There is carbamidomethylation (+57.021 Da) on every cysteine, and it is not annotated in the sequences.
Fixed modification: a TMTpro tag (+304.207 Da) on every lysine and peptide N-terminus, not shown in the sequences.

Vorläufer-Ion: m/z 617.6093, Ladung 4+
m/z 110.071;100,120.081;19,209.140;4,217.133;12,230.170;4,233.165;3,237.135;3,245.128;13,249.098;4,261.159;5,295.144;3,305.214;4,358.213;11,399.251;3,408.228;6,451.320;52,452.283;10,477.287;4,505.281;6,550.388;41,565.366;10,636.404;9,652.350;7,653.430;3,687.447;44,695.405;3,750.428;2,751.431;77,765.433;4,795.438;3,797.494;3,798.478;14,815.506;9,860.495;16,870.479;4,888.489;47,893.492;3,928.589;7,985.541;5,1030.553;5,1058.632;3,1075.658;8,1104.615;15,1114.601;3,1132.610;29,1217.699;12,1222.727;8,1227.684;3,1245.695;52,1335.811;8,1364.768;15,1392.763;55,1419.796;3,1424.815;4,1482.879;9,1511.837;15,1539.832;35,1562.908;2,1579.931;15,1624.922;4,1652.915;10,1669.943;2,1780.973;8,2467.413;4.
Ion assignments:
ion	m/z
imm H	110.071
imm F	120.081
int. HV-CO	209.140
int. PF-CO	217.133
int. FL-CO	233.165
int. HV	237.135
int. PF	245.128
int. FL	261.159
int. FF	295.144
whole tag	305.214
int. PFL	358.213
int. FLF	408.228
y1+	451.320
b1+	452.283
int. PFLF	505.281
y2+	550.388
b2+	565.366
b3+	636.404
int. PFLFF	652.350
y3+	687.447
b4+	751.431
int. PFLFFI	765.433
y4-H2O+	797.494
y4-NH3+	798.478
y4+	815.506
a5+	860.495
b5-H2O+	870.479
b5+	888.489
y5+	928.589
b6+	985.541
y6-NH3+	1058.632
y6+	1075.658
a7+	1104.615
b7-H2O+	1114.601
b7+	1132.610
a8+	1217.699
y7+	1222.727
b8-H2O+	1227.684
b8+	1245.695
y8+	1335.811
a9+	1364.768
b9+	1392.763
y9+	1482.879
a10+	1511.837
b10+	1539.832
y10-NH3+	1562.908
y10+	1579.931
a11+	1624.922
b11+	1652.915
b12+	1780.973
precursor+	2467.413
Top hit: FLADHPFLFFIQHVK (prob. 0.99)
Modifications: only the fixed ones
Formula: C110[13C]14H181N23[15N]4O25
Explained intensity: 95%
Backbone bonds with an ion: 14 of 14
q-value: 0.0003
From protein: Serpin B6 (Serpinb6a, A0ABK0LM84)
Observed mass: 2466.408 Da
Stretches of unproven order: none

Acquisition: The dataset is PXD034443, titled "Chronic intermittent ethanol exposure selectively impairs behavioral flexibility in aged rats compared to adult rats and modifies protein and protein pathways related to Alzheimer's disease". The sample material stems from Rattus norvegicus. Recorded for this sample: material: hippocampus; time: young adult (8 weeks old at start); tmt mix: ethanol gavage and water gavage rats; fraction: 4. Digestion enzyme: trypsin. For these measurements the instrument was Q Exactive HF.